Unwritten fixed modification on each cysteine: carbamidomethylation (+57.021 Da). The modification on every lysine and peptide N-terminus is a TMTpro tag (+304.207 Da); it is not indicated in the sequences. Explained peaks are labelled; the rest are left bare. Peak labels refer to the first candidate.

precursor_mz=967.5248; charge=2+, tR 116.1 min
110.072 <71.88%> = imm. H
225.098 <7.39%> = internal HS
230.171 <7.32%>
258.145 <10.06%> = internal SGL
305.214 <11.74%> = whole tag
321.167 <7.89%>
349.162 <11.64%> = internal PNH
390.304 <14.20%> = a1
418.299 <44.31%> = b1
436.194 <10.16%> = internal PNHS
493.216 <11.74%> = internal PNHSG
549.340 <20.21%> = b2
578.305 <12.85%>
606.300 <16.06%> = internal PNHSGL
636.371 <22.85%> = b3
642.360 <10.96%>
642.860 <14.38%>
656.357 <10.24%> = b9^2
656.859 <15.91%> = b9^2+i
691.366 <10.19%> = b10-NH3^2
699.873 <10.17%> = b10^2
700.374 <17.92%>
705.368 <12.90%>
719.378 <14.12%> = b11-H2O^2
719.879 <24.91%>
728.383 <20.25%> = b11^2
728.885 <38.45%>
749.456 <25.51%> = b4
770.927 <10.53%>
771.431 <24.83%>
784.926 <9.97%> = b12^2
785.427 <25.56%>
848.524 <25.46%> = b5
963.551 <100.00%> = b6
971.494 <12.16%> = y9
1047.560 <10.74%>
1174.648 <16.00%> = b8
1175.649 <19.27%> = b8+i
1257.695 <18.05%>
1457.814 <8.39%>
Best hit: IMSLVDPNHSGLVTF (confidence 99%)
Molecular formula: C81[13C]7H141N19[15N]2O25S; Theoretical neutral mass: 1933.0304 Da; Precursor mass error: +2.4 ppm; Matched intensity: 69%; Backbone bonds with an ion: 11 of 14; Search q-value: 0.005; Source protein: Alpha-actinin-4 (ACTN4, O43707); Taxon: Homo sapiens; Precursor neutral mass: 1933.035 Da; Specificity: one end was not made by the enzyme; Order not shown by the fragments: P7-N8, V13-F15

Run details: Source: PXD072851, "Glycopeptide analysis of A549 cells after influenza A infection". Conditions of this sample: organism: Homo sapiens; influenza A virus; strain: A549; material: cells; fraction: F13. Digest: trypsin. Spectra were acquired by HCD fragmentation.